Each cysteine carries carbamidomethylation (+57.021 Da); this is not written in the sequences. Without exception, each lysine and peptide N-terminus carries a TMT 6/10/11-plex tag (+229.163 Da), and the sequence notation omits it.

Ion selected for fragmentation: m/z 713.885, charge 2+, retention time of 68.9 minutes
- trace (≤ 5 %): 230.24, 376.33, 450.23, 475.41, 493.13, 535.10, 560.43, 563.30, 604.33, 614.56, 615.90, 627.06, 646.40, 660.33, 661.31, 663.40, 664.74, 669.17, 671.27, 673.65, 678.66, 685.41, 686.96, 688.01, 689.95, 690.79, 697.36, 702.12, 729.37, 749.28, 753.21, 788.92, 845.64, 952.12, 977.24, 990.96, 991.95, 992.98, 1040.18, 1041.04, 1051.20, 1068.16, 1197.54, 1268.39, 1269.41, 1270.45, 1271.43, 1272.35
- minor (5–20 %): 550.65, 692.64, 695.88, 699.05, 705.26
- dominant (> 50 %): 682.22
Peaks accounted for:
y1 +K: 376.33
y4 +NMA: 692.64
Proposed peptides:
1) M[+15.9949]NLMNMAK 0.55
2) MNLM[+15.9949]NMAK 0.25
The doubt is over which residue is modified.
Observed mass: 1425.755 Da

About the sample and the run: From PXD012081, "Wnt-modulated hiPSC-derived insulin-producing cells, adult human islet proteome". The sample was sourced from Homo sapiens. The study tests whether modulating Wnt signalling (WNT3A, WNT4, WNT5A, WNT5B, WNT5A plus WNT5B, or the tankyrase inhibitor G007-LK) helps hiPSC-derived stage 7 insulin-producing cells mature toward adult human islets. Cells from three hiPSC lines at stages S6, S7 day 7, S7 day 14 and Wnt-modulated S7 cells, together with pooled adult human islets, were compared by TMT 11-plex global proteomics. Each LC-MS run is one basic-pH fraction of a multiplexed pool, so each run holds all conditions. Conditions of this sample: run type: fraction series; material: hiPSC-derived pancreatic endocrine cells and adult pancreatic islets (mixed in TMT pool); extract: basic pH reversed-phase peptide fraction. The digest was prepared with trypsin. The measurements used Orbitrap Fusion as the mass spectrometer and CID for fragmentation. Fragments were measured at unit resolution, so match them within 0.5 m/z.